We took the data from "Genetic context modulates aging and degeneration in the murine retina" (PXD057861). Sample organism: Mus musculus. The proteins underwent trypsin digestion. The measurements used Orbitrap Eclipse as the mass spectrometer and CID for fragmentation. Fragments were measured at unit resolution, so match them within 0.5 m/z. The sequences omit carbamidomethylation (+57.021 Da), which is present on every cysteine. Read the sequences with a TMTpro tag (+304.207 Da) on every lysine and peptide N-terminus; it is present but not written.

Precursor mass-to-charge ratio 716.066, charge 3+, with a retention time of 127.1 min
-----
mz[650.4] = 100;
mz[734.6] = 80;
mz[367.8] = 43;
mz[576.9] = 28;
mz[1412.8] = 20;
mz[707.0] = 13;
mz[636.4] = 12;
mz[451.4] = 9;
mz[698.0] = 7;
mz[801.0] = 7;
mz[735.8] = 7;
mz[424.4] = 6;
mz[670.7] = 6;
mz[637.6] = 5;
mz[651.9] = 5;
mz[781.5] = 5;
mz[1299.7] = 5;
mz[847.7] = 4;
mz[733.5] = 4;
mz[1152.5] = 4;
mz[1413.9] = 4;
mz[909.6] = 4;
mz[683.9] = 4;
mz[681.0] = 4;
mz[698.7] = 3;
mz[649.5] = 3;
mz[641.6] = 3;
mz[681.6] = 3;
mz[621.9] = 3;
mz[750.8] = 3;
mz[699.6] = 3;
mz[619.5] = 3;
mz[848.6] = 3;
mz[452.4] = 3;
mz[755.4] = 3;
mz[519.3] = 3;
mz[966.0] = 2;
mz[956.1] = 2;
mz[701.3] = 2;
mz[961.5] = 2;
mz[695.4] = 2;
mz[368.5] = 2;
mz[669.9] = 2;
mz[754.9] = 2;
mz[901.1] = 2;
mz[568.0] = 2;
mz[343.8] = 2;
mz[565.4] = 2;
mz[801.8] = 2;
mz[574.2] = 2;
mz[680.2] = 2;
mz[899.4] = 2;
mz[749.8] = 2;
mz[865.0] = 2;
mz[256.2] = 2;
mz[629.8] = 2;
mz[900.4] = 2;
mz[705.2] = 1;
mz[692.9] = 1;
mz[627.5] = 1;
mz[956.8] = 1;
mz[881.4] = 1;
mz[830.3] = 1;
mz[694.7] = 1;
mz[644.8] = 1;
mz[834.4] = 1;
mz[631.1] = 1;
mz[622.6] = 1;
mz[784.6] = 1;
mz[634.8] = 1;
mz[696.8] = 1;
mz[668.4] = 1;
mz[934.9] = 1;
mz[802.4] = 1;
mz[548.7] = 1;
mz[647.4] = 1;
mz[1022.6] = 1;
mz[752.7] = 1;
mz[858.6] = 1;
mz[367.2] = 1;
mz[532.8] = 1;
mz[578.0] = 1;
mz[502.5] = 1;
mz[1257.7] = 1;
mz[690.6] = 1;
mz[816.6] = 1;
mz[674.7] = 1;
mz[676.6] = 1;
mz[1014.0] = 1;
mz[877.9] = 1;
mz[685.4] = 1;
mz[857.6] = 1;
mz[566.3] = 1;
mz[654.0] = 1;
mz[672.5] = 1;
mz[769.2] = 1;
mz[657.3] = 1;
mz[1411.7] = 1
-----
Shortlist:
- FTDIQQDFLPWK (confidence 0.99)
Modifications: only the fixed ones; Elemental formula: C90[13C]14H154N18[15N]4O26; Theoretical neutral mass: 2145.1756 Da; Share of listed intensity explained: 67%; Termini: one end was not made by the enzyme
Identified fragments:
650.4	b(8)++ or b(3)-H2O
734.6	y(3)
367.8	y(3)++
576.9	b(7)++
1412.8	b(9)
707.0	b(9)++
451.4	y(1)
698.0	b(9)-H2O++
735.8	y(3) iso1
781.5	b(4)
1299.7	b(8)
847.7	y(4)
1152.5	b(7)
1413.9	b(9) iso1
909.6	b(5)
641.6	b(8)-H2O++
452.4	b(1)
755.4	b(10)++
519.3	b(6)++